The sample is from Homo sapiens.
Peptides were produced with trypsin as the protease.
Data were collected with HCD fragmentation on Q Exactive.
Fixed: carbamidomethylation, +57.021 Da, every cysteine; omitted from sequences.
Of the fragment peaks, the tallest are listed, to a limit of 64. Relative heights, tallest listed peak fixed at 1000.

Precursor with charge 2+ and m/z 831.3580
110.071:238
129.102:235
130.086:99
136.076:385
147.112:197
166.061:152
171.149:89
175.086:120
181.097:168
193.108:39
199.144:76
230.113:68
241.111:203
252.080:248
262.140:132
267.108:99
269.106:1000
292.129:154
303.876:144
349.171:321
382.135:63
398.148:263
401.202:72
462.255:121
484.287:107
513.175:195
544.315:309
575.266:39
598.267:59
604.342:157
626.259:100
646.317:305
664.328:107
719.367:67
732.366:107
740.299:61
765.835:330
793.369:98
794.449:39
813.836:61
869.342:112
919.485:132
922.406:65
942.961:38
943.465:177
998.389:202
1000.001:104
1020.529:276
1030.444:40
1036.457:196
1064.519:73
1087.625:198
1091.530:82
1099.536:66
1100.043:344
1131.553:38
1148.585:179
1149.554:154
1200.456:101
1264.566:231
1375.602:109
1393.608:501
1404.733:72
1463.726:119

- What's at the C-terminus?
  Residue: lysine (K).

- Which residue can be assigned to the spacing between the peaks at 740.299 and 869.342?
  The step is 129.043; glutamate (E) has residue mass 129.043 and matches it.

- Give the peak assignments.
  y1 +K = 147.112, y2 +D = 262.140, y3 +S = 349.171, y4 +I = 462.255, y5 +W[Oxidation] = 664.328, y6 +E = 793.369, y7 +E = 922.406, y8 +N = 1036.457, y10 +DI = 1264.566, y11 +E = 1393.608, y12++ +H = 765.835, b2 +MH = 269.106, b3 +E = 398.148, b4 +D = 513.175, b5 +I = 626.259, b6 +N = 740.299, b7 +E = 869.342, b8 +E = 998.389, b9 +W[Oxidation] = 1200.456, y1-H2O = 129.102, y1-NH3 = 130.086, y5-H2O = 646.317, y11-H2O = 1375.602, a2 = 241.111, a5 = 598.267, int. HE = 267.108, int. HED = 382.135, Imm-H = 110.071

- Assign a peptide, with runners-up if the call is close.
  MHEDINEEW[Oxidation]ISDK - probable, 90%

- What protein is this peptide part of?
  NADH-ubiquinone oxidoreductase 75 kDa subunit, mitochondrial (NDUFS1, P28331), residues 277 to 289.

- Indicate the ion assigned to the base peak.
  m/z 269.106 corresponds to b2, i.e. the first 2 residues (MH), charge 1+.

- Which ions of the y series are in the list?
  y1, y2, y3, y4, y5, y6, y7, y8, y10, y11 and y12.

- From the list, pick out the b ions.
  b2, b3, b4, b5, b6, b7, b8 and b9.